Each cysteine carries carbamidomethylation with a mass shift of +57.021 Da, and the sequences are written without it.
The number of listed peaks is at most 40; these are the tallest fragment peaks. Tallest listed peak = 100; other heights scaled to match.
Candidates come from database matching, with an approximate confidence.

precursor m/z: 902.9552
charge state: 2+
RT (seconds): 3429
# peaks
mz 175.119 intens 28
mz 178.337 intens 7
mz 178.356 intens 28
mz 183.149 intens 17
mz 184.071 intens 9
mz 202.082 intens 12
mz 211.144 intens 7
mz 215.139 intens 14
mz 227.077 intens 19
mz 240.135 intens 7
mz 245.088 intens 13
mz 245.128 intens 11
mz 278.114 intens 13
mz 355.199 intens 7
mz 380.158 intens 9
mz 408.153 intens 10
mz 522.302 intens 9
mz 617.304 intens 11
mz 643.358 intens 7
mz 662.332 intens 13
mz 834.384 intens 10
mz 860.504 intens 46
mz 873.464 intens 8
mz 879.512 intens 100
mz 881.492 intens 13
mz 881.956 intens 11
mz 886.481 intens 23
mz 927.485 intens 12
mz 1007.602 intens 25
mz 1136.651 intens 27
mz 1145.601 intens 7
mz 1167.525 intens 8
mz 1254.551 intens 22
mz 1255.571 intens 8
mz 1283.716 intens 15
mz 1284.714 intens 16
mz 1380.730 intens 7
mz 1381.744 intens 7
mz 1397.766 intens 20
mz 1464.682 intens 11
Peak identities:
* 879.512 = y7
* 175.119 = y1
* 1136.651 = y9
* 1007.602 = y8
* 1397.766 = y11
* 227.077 = b2-H2O
* 1284.714 = y10 isotope
* 1283.716 = y10
* 245.088 = b2
* 278.114 = NY internal
* 245.128 = PF internal
* 408.153 = b3
* 522.302 = y4
* 380.158 = a3
* 1381.744 = y11-NH3 isotope
* 355.199 = EKP internal
* 1380.730 = y11-NH3
Call: (carb)-SNYNFEKPFLYLAR
Confidence in the match: 85%
Modified residues: carbamylation on the N-terminus; Molecular formula: C85H121N21O23; Theoretical neutral mass: 1803.8944 Da; Matched intensity: 52%; Neutral mass: 1803.896 Da; Order not fixed by the main ion series: S1-N2, P8-L10, Y11-A13

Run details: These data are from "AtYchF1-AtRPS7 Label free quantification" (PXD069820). The sample was taken from Arabidopsis thaliana. Experimental condition: material: whole seedlings; time: 11 days old. Proteins were proteolysed with trypsin. Acquired on Orbitrap Fusion Lumos with HCD.